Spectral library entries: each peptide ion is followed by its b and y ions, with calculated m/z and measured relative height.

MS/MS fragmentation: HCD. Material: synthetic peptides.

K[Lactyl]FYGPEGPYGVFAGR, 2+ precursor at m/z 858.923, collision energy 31
1206.590;100 (y12)
1369.654;80 (y13)
348.192;75 (b2)
1149.569;74 (y11)
923.473;70 (y9)
511.255;62 (b3)
866.452;59 (y8)
450.246;46 (y4)
175.119;44 (y1)
603.799;36 (y12++)
685.330;26 (y13++)
606.336;21 (y6)
1052.516;21 (y10)
794.372;20 (b6)
232.140;19 (y2)
303.178;18 (y3)
575.288;17 (y11++)
568.277;12 (b4)
549.314;10 (y5)
851.393;7 (b7)
1516.722;6 (y14)
1168.531;3 (b10)
1111.510;3 (b9)
1414.668;2 (b12)
769.399;1 (y7)
1485.705;1 (b13)
1542.726;1 (b14)
556.258;1 (b9++)

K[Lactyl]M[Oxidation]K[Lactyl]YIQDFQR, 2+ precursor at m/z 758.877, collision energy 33
1169.595;100 (y8)
969.479;69 (y7)
806.416;55 (y6)
693.331;44 (y5)
175.119;43 (y1)
450.246;33 (y3)
348.159;29 (b2)
565.273;24 (y4)
548.275;21 (b3)
711.338;11 (b4)
1316.630;7 (y9)
303.178;7 (y2)
658.819;4 (y9++)
824.422;4 (b5)

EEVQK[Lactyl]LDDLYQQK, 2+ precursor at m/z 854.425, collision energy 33
1022.515;100 (y8)
259.092;88 (b2)
147.113;77 (y1)
909.431;54 (y7)
1222.631;51 (y9)
566.293;47 (y4)
794.404;34 (y6)
679.377;28 (y5)
275.171;27 (y2)
403.230;22 (y3)
1350.690;15 (y10)
358.161;12 (b3)
686.336;12 (b5)

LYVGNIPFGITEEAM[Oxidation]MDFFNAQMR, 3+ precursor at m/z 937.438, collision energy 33
1028.462;100 (y8)
913.435;100 (y7)
766.366;75 (y6)
1159.502;74 (y9)
619.298;57 (y5)
277.155;47 (b2)
660.372;46 (b6)
505.255;34 (y4)
175.119;33 (y1)
434.218;24 (y3)
306.159;24 (y2)
547.287;23 (b5)
1306.538;19 (y10)
1377.575;14 (y11)
1074.598;13 (b10)
961.514;12 (b9)
1736.708;9 (y14)
1506.617;8 (y12)
1635.660;8 (y13)
1075.971;6 (y18++)
904.493;5 (b8)
376.223;5 (b3)
1433.731;5 (b13)
433.245;4 (b4)

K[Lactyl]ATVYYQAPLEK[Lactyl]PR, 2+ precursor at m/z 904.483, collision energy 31
811.467;100 (y6)
1336.678;82 (b11)
1336.690;82 (y10)
272.160;76 (b2)
373.208;76 (b3)
1173.626;69 (y9)
882.504;64 (y7)
1010.563;57 (y8)
472.288;26 (y3)
1536.794;25 (b12)
1536.806;25 (y12)
1435.758;18 (y11)
175.119;18 (y1)
997.499;6 (b8)
635.340;3 (b5)
1607.843;3 (y13)
601.330;2 (y4)
798.403;2 (b6)
714.414;2 (y5)
718.383;1 (y11++)
587.317;1 (y9++)
926.462;1 (b7)

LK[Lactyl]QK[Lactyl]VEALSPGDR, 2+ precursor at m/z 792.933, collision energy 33
844.416;100 (y8)
943.484;89 (y9)
1271.659;84 (y11)
1143.600;70 (y10)
531.252;65 (y5)
444.220;62 (y4)
314.207;58 (b2)
715.373;45 (y7)
644.336;28 (y6)
442.266;27 (b3)
175.119;27 (y1)
642.382;18 (b4)
741.451;6 (b5)
941.530;4 (b7)
347.167;3 (y3)
1054.614;3 (b8)
870.493;2 (b6)
736.391;2 (y12++)

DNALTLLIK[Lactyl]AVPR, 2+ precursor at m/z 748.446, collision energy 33
1082.693;100 (y9)
868.561;68 (y7)
230.077;65 (b2)
301.114;64 (b3)
755.477;58 (y6)
981.646;50 (y8)
272.172;50 (y2)
642.393;38 (y5)
175.119;24 (y1)
1195.777;23 (y10)
442.277;23 (y4)
371.240;17 (y3)
515.246;9 (b5)
414.198;6 (b4)
628.330;6 (b6)
1266.814;5 (y11)
741.414;4 (b7)
854.498;2 (b8)
563.329;1 (b10++)

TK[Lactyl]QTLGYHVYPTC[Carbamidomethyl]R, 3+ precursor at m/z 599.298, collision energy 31
302.171;100 (b2)
501.256;35 (b8++)
175.119;33 (y1)
430.230;23 (b3)
696.313;22 (y5)
531.277;14 (b4)
683.832;8 (y11++)
533.250;7 (y4)
1152.526;7 (y9)
701.383;6 (b6)
576.766;5 (y9++)
864.446;4 (b7)
932.441;4 (y7)
632.322;3 (b10++)
322.684;3 (b5++)
550.790;3 (b9++)
1001.505;2 (b8)
218.602;1 (y3++)
1095.504;1 (y8)
644.361;1 (b5)

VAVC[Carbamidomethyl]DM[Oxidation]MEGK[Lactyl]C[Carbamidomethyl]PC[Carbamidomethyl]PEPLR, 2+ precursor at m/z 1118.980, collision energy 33
175.119;100 (y1)
385.256;77 (y3)
611.351;60 (y5)
171.113;51 (b2)

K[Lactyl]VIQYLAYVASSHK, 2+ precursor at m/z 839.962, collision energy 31
300.192;100 (b2)
1138.589;36 (y10)
975.526;36 (y9)
862.442;34 (y8)
413.276;34 (b3)
791.405;34 (y7)
1379.732;30 (y12)
529.273;26 (y5)
628.341;25 (y6)
1266.648;22 (y11)
284.172;18 (y2)
147.113;17 (y1)
704.398;15 (b5)
371.204;14 (y3)
458.236;13 (y4)
541.334;8 (b4)
1478.800;5 (y13)
690.370;4 (y12++)
1150.651;3 (b9)
633.828;3 (y11++)
488.267;2 (y9++)
1221.688;1 (b10)

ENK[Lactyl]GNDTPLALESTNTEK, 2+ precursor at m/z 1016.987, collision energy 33
1202.626;100 (y11)
921.452;39 (y8)
679.326;38 (y6)
992.490;31 (y9)
808.368;28 (y7)
1589.765;25 (y15)
1303.674;20 (y12)
592.294;16 (y5)
377.203;12 (y3)
147.113;11 (y1)

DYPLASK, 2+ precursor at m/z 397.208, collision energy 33
515.319;100 (y5)
305.182;76 (y3)
234.145;58 (y2)
418.266;42 (y4)
147.113;35 (y1)
258.163;28 (y5++)
279.098;5 (b2)